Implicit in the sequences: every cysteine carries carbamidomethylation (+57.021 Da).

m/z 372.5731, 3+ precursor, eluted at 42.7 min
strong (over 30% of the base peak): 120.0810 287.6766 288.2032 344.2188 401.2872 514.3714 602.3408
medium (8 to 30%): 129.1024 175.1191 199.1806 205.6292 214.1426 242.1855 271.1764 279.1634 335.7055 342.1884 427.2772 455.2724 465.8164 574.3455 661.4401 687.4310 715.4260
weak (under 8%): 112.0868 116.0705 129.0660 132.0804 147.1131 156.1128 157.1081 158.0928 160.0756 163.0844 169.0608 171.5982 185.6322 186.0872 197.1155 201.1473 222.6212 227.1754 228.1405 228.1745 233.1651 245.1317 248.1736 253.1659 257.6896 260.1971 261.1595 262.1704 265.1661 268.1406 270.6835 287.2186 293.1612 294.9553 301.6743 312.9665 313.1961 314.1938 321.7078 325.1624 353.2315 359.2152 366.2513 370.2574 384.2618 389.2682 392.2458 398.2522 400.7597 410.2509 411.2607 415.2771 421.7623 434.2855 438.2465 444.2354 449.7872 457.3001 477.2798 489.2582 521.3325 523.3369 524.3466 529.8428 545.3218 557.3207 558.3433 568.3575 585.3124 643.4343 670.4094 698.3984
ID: GQRIFLILR [0.99]
Chemical formula: C52H90N16O11 | Theoretical neutral mass: 1114.6975 Da | Mass error: -0.0 ppm | Backbone bonds with an ion: 8 of 8 | Observed mass: 1114.697 Da
Peak labels: R-NH3 immonium 112.0868; F immonium 120.0810; y1-H2O 157.1081; a2 158.0928; b3-NH3++ 163.0844; b2-NH3 169.0608; b3++ 171.5982; y1 175.1191; b2 186.0872; internal LI-CO 199.1806; y3++ 201.1473; internal LI 227.1754; b4++ 228.1405; internal IF-CO 233.1651; y4++ 257.6896; internal IF 261.1595; y2-NH3 271.1764; y2 288.2032; b5-NH3++ 293.1612; b5++ 301.6743; a3 314.1938; b3-NH3 325.1624; b3 342.1884; y3-NH3 384.2618; internal QRI 398.2522; y3 401.2872; a4 427.2772; b4-NH3 438.2465; b4 455.2724; y7-NH3++ 457.3001; y7++ 465.8164; y4 514.3714; y8-NH3++ 521.3325; y8++ 529.8428; internal QRIF 545.3218; a5 574.3455; b5-NH3 585.3124; b5 602.3408; y5 661.4401; a6 687.4310; b6-NH3 698.3984; b6 715.4260

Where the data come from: Recorded for this sample: run type: standard. The fragments were produced by HCD. Sample: chemically synthesised peptides.